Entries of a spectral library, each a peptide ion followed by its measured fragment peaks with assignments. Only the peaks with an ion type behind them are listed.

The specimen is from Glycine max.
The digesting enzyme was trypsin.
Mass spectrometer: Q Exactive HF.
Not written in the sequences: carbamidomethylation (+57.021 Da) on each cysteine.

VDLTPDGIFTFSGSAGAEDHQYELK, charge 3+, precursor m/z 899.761
    185.091: 9 int. PD-CO
    187.108: 36 a2
    187.143: 21 int. LT-CO
    197.128: 11 int. LT-H2O
    201.123: 11 int. DL-CO
    213.087: 30 int. PD
    215.103: 79 b2
    215.138: 56 int. LT
    221.129: 10 int. FT-CO
    229.118: 18 int. DL
    249.124: 17 int. FT
    260.196: 37 y2
    270.108: 100 int. PDG
    286.139: 22 int. DGI
    287.137: 11 int. SAGA
    312.155: 39 int. DLT-H2O
    318.182: 8 int. GIF
    328.186: 62 b3
    330.165: 43 int. DLT
    383.190: 68 int. PDGI
    389.239: 9 y3
    411.224: 27 b4-H2O
    429.234: 57 b4
    530.263: 30 int. PDGIF
    531.258: 8 y8^2
    552.306: 26 y4
    558.230: 7 int. HQYE
    680.366: 9 y5
    817.416: 48 y6
    819.869: 20 y15^2
    870.388: 17 y16^2
    932.450: 21 y7
    943.930: 20 y17^2
    944.438: 27 y17^2+i
    1061.497: 21 y8
    1062.495: 21 y8+i
    1132.530: 18 y9
    1135.029: 48 y21^2
    1189.550: 57 y10
    1260.580: 32 y11
    1347.612: 20 y12
    1404.642: 46 y13
    1491.664: 70 y14
    1638.730: 41 y15
    1739.769: 33 y16
    1886.851: 21 y17
    1887.849: 29 y17+i
Chance of being right: 99%